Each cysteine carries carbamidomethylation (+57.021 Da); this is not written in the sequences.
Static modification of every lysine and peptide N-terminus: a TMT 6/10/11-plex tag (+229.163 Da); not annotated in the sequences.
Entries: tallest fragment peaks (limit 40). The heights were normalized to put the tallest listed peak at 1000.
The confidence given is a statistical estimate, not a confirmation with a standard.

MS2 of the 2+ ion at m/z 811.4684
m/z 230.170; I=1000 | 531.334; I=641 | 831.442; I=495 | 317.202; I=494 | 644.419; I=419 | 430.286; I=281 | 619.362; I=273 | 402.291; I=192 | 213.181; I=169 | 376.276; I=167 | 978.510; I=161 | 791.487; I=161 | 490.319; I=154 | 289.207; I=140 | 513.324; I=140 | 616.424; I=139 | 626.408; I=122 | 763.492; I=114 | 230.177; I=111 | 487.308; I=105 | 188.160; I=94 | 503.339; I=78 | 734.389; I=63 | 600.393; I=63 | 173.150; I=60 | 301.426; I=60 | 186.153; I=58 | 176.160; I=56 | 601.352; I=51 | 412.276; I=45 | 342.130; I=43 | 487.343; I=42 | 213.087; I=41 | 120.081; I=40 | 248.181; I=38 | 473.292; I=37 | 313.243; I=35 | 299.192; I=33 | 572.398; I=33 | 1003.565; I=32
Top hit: SITLFPDENK (confidence 0.99)
Modified residues: only the fixed ones
Error: +5.8 ppm
Share of listed intensity explained: 85%
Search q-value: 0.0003
Interpreted peaks:
m/z 230.170; I=1000 <cleaved tag> | 531.334; I=641 <b3> | 831.442; I=495 <y5> | 317.202; I=494 <b1> | 644.419; I=419 <b4> | 430.286; I=281 <b2> | 619.362; I=273 <y3> | 402.291; I=192 <a2> | 213.181; I=169 <none> | 376.276; I=167 <y1> | 978.510; I=161 <y6> | 791.487; I=161 <b5> | 490.319; I=154 <y2> | 289.207; I=140 <a1> | 513.324; I=140 <b3-H2O> | 616.424; I=139 <a4> | 626.408; I=122 <b4-H2O> | 763.492; I=114 <a5> | 230.177; I=111 <none> | 487.308; I=105 <none> | 188.160; I=94 <none> | 503.339; I=78 <a3> | 734.389; I=63 <y4> | 600.393; I=63 <none> | 173.150; I=60 <none> | 301.426; I=60 <none> | 186.153; I=58 <none> | 176.160; I=56 <none> | 601.352; I=51 <y3-H2O> | 412.276; I=45 <b2-H2O> | 342.130; I=43 <internal PDE> | 487.343; I=42 <none> | 213.087; I=41 <internal PD> | 120.081; I=40 <F immonium> | 248.181; I=38 <none> | 473.292; I=37 <y2-NH3> | 313.243; I=35 <none> | 299.192; I=33 <none> | 572.398; I=33 <none> | 1003.565; I=32 <b7>

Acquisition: The sample comes from Mus musculus. The sample: run type: fraction series; material: hippocampus; time: 12 months of age; extract: RIPA-insoluble fraction (8 M urea, 2% SDS); tmt mix: wild type and N40K transgenic; fraction: 15. The protease used was trypsin. Fragmentation by HCD; spectra measured on Q Exactive HF.